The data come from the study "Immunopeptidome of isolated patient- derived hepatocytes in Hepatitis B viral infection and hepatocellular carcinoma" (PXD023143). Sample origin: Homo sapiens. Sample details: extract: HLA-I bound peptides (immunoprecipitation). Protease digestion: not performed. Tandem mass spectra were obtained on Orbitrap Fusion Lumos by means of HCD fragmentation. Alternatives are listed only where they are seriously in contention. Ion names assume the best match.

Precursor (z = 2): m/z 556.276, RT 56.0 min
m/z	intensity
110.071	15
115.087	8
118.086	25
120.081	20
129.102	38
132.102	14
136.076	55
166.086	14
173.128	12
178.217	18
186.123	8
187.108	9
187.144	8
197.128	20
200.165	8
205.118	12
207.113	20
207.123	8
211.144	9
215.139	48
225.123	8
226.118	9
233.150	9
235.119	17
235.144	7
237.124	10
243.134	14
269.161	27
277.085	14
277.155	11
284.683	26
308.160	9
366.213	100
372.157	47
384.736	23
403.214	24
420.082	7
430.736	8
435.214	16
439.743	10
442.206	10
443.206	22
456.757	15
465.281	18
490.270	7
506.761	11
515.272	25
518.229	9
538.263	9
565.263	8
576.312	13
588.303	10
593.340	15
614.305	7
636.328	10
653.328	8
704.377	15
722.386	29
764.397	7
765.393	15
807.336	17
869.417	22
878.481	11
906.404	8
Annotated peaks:
  132.10 y1+ +I
  269.16 y2+ +H
  366.21 y3+ +P
  465.28 y4+ +V
  593.34 y5+ +Q
  722.39 y6+ +E
  869.42 y7+ +M[Oxidation]
  435.21 y7++
  243.13 b2+ +EL
  576.31 y5-NH3+
  704.38 y6-H2O+
  403.21 y7-CH4SO++
  225.12 b2-H2O+
  372.16 b3-H2O+
  215.14 a2+
  518.23 internal LM[Oxidation]EQ
  110.07 immonium H
Potential peptides:
- ELM[Oxidation]EQVPHI, near certain, 99%
Modified residues: oxidation on M3; Elemental formula: C48H78N12O16S; Matched intensity: 40%; Cleavages seen: 7 of 8; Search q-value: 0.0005; From protein: Serine/threonine-protein phosphatase 4 regulatory subunit 1 (PPP4R1, Q8TF05); Position in protein: 105-113; Taxon: Homo sapiens; Measured neutral mass: 1110.537 Da; Stretches of unproven order: E1-L2